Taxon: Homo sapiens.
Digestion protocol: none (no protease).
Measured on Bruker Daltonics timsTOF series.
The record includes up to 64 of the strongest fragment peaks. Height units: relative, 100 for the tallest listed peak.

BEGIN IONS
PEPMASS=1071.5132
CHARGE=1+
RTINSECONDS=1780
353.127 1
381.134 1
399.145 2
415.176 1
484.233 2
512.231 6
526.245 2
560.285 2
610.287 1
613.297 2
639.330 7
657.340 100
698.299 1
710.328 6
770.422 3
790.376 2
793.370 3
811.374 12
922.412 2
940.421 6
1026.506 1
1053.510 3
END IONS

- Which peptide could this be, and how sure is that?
    GEDLPPTTEL	high, 99%

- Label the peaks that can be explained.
  415.176 -> b4, 484.233 -> a5, 512.231 -> b5, 526.245 -> int(PPTTE), 560.285 -> y5, 639.330 -> y6-H2O, 657.340 -> y6, 710.328 -> b7, 770.422 -> y7, 793.370 -> b8-H2O, 811.374 -> b8, 922.412 -> b9-H2O, 940.421 -> b9, 1053.510 -> precursor-H2O